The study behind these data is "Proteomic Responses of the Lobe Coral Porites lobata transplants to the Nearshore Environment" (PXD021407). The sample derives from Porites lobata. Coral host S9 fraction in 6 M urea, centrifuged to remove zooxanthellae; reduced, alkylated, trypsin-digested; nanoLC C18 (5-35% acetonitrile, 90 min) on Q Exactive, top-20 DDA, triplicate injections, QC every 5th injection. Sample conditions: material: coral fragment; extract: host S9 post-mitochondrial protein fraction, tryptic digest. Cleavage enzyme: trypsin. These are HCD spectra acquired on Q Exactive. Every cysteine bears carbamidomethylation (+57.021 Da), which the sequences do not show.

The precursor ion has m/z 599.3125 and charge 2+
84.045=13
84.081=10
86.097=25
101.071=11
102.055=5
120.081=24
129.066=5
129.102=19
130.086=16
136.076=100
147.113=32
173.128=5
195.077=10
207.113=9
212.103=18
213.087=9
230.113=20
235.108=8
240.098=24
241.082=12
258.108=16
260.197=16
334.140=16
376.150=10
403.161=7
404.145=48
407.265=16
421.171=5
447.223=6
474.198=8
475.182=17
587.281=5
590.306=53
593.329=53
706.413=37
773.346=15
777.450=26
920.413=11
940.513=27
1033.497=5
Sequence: QEYALGEFLK
Match probability: 0.99
Monoisotopic mass: 1196.6077 Da
Intensity explained: 93%
Bond coverage: 7 of 9
Source protein: acid phosphatase (PLOB_00014427, A0ABN8R7T8)
Location: 76-85
Organism: Porites lobata
Assignments: [(84.05, "imm(E-H2O)"), (84.08, "imm(K-NH3)"), (86.10, "imm(L/I)"), (101.07, "a1"), (102.06, "imm(E)"), (120.08, "imm(F)"), (129.10, "y1-H2O"), (130.09, "y1-NH3"), (136.08, "imm(Y)"), (147.11, "y1"), (207.11, "int YA-CO"), (230.11, "a2"), (235.11, "int YA"), (240.10, "b2-H2O"), (241.08, "b2-NH3"), (258.11, "b2"), (260.20, "y2"), (334.14, "int GEF"), (403.16, "b3-H2O"), (404.15, "b3-NH3"), (407.27, "y3"), (421.17, "b3"), (447.22, "int LGEF"), (474.20, "b4-H2O"), (475.18, "b4-NH3"), (587.28, "b5-H2O"), (590.31, "prec-H2O++"), (593.33, "y5"), (706.41, "y6"), (773.35, "b7-H2O"), (777.45, "y7"), (920.41, "b8-H2O"), (940.51, "y8"), (1033.50, "b9-H2O")]